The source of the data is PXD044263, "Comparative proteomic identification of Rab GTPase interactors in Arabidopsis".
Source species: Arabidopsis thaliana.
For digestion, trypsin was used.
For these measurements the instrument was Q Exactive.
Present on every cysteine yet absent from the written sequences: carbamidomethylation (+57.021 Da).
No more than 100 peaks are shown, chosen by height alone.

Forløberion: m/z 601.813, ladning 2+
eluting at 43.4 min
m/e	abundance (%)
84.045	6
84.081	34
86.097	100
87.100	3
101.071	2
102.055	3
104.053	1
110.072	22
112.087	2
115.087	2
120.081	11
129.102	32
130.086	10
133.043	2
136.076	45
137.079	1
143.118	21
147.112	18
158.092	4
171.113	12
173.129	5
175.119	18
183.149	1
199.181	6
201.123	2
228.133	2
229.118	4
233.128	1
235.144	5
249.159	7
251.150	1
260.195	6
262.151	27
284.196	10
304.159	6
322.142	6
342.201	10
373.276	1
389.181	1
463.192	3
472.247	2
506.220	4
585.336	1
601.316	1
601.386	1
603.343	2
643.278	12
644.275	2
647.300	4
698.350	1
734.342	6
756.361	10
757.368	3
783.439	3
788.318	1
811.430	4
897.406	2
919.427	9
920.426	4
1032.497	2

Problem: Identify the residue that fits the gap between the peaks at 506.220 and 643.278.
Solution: The step is 137.058; histidine (H) has residue mass 137.059 and matches it.

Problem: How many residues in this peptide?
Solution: 10 residues.

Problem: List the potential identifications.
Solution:
- GLLYLHEDSR, probability 0.99

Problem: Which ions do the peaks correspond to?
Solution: immonium E-H2O 84.045 | immonium L/I 86.097 | immonium L/I isotope 87.100 | immonium E 102.055 | immonium H 110.072 | immonium R-NH3 112.087 | immonium Y 136.076 | immonium Y isotope 137.079 | a2 143.118 | y1-NH3 158.092 | b2 171.113 | y1 175.119 | internal LH 251.150 | y2 262.151 | b3 284.196 | y5 2+ 322.142 | y4 506.220 | y5 643.278 | y5 isotope 644.275 | y6 756.361 | y6 isotope 757.368 | y7 919.427 | y7 isotope 920.426

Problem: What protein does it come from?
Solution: Cysteine-rich receptor-like protein kinase 28 (CRK28, O65405), residues 470 to 479; the same sequence is also encoded elsewhere (other genes: 10).